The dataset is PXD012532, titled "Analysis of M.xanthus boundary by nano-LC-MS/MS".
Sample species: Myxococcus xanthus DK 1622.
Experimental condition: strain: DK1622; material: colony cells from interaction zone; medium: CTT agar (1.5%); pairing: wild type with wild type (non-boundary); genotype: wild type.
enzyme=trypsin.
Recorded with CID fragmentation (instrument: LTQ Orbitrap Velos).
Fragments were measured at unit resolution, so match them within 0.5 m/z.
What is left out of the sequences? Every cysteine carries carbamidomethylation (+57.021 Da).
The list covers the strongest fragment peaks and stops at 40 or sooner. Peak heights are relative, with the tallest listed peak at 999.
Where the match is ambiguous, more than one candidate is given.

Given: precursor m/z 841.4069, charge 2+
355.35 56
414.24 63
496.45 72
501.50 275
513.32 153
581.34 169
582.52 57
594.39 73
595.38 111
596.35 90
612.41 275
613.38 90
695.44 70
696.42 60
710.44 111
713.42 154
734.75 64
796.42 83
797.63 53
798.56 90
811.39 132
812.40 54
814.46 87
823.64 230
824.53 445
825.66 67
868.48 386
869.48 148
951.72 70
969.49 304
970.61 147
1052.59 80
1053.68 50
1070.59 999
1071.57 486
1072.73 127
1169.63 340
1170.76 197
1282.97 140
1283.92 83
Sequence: VDGQLVTTGTEYQDR
Probability: 99%
Alternative assignments: none
Mods: none
Chemical formula: C70H112N20O28
Monoisotopic mass: 1680.7955 Da
Share of listed intensity explained: 73%
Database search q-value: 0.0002
From protein: Uncharacterized protein (MXAN_5033, Q1D2D5)
Location: 105-119
Peak identities:
* 581.34 = y4
* 710.44 = y5
* 811.39 = y6
* 868.48 = y7
* 969.49 = y8
* 1070.59 = y9
* 1169.63 = y10
* 734.75 = y13^2
* 513.32 = b5
* 612.41 = b6
* 713.42 = b7
* 814.46 = b8
* 1052.59 = y9-H2O
* 496.45 = b5-NH3
* 594.39 = b6-H2O
* 595.38 = b6-NH3
* 695.44 = b7-H2O
* 796.42 = b8-H2O
* 582.52 = y4+i
* 613.38 = b6+i
* 812.40 = y6+i
* 869.48 = y7+i
* 970.61 = y8+i
* 1053.68 = y9-H2O+i
* 1071.57 = y9+i
* 1170.76 = y10+i